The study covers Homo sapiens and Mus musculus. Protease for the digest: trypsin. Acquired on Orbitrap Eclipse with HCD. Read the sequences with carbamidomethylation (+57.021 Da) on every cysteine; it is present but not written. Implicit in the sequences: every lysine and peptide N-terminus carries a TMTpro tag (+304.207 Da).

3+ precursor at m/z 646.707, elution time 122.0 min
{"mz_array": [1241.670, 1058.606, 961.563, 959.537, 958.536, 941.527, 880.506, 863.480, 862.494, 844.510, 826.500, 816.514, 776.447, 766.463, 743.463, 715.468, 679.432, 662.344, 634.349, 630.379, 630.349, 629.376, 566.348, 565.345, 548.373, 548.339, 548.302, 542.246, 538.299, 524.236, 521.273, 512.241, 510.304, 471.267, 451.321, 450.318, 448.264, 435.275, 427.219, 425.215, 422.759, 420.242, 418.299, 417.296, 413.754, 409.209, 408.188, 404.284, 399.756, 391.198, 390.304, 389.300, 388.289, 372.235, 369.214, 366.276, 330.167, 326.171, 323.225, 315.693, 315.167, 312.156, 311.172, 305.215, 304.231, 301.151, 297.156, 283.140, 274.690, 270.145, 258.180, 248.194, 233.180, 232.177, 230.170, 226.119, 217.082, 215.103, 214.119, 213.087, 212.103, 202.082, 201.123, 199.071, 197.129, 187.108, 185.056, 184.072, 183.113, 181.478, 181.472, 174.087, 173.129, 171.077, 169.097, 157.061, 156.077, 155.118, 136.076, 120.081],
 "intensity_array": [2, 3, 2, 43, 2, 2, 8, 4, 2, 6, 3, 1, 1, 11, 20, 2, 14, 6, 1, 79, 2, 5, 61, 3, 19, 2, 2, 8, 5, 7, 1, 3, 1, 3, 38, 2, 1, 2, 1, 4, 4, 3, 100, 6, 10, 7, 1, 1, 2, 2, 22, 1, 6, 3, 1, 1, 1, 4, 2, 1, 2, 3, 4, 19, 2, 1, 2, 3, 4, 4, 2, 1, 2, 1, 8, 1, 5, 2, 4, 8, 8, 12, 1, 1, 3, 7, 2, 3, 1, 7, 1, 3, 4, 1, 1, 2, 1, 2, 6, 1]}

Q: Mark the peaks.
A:
  173.129 internal SI-CO
  174.087 internal NS-CO
  183.113 internal SI-H2O
  184.072 internal NS-H2O
  187.108 internal DV-CO
  199.071 internal TD-H2O
  201.123 internal SI
  202.082 internal NS
  213.087 internal PD
  214.119 internal VN
  215.103 internal DV
  217.082 internal TD
  283.140 internal VNS-H2O
  297.156 internal NSI-H2O
  301.151 internal VNS
  305.215 whole tag
  312.156 internal DLT-H2O
  315.167 internal NSI
  326.171 internal PDL
  330.167 internal DLT
  390.304 a1+
  418.299 b1+
  427.219 internal PDLT
  451.321 y1+
  542.246 internal PDLTD
  548.339 y2-H2O+
  566.348 y2+
  630.379 b3+
  679.432 y3+
  715.468 a4+
  743.463 b4+
  766.463 y4+
  816.514 a5+
  826.500 b5-H2O+
  844.510 b5+
  862.494 y5-H2O+
  863.480 y5-NH3+
  880.506 y5+
  941.527 b6-H2O+
  959.537 b6+
  961.563 y6-H2O+
  1058.606 b7+
  1241.670 b9-H2O+

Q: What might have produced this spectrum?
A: IPDLTDVNSIDK (confident, 99%)

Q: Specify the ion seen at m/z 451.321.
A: Assignment for m/z 451.321: y1+, i.e. the last residue (K), charge 1+.

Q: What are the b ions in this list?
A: b1, b3, b4, b5, b6 and b7.